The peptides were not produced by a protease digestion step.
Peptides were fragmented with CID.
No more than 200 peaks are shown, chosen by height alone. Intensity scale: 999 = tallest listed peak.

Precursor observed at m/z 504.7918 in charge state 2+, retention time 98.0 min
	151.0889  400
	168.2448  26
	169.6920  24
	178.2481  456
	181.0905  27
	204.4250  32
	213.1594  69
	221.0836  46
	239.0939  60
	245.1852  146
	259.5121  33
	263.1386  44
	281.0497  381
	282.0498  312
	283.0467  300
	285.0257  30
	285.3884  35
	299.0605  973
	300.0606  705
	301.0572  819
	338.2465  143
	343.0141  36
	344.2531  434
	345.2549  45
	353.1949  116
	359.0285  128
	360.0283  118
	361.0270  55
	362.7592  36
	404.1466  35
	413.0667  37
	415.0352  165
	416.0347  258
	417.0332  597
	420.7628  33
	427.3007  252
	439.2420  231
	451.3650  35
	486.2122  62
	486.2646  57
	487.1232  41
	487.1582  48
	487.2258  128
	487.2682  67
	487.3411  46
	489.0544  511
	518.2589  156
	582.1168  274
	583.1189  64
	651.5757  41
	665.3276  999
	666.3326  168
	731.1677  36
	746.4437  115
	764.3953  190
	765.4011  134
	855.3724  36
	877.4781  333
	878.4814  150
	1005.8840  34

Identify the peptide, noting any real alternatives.
VYPSAFVLI (prob. 99%)

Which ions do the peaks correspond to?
[(665.3276, "b6"), (344.2531, "y3"), (877.4781, "b8"), (764.3953, "b7"), (666.3326, "b6 isotope"), (518.2589, "b5"), (878.4814, "b8 isotope"), (245.1852, "y2"), (765.4011, "b7 isotope"), (746.4437, "y7"), (345.2549, "y3 isotope"), (263.1386, "b2")]